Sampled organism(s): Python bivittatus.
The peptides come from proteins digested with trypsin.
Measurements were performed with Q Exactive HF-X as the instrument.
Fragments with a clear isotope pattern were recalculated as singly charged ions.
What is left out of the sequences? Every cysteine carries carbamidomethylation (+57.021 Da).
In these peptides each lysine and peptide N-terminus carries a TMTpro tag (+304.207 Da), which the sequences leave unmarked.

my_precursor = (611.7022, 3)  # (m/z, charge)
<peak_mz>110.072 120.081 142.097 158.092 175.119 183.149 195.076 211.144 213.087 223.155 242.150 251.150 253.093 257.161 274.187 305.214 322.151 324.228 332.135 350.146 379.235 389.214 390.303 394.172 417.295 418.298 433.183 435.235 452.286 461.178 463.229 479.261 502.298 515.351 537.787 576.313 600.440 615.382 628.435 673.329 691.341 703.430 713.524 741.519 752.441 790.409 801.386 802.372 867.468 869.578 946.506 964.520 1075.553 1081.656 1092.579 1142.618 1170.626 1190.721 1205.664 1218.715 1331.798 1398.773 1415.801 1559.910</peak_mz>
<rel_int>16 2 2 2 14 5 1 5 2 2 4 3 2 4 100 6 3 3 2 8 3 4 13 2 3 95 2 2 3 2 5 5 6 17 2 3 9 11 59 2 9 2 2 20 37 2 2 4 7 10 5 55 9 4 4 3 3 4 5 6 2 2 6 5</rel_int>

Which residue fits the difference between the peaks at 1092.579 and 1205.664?
Difference 113.085, in line with leucine or isoleucine (L/I) (residue mass 113.084).

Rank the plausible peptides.
  IPILQPDHLIDVR, very strong

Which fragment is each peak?
- imm. H, 110.072
- y1-NH3, 158.092
- y1, 175.119
- internal PI-CO, 183.149
- internal PI, 211.144
- internal PD, 213.087
- internal HL-CO, 223.155
- internal LQ, 242.150
- internal HL, 251.150
- internal DH, 253.093
- y2-NH3, 257.161
- y2, 274.187
- intact tag, 305.214
- internal PIL, 324.228
- internal PDH, 350.146
- y3, 389.214
- a1, 390.303
- b1, 418.298
- internal PILQ, 452.286
- internal PDHL, 463.229
- internal DHLI, 479.261
- y4, 502.298
- b2, 515.351
- y9-H2O 2+, 537.787
- internal PDHLI, 576.313
- a3, 600.440
- y5, 615.382
- b3, 628.435
- internal PDHLID, 691.341
- a4, 713.524
- b4, 741.519
- y6, 752.441
- y7, 867.468
- b5, 869.578
- y8-H2O, 946.506
- y8, 964.520
- y9-NH3, 1075.553
- b7, 1081.656
- y9, 1092.579
- a8, 1190.721
- y10, 1205.664
- b8, 1218.715
- b9, 1331.798
- y12-NH3, 1398.773
- y12, 1415.801
- b11, 1559.910

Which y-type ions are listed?
y1, y2, y3, y4, y5, y6, y7, y8, y9, y10 and y12.

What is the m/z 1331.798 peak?
The annotation at m/z 1331.798 is b9, which stands for the first 9 residues (IPILQPDHL), charge 1+.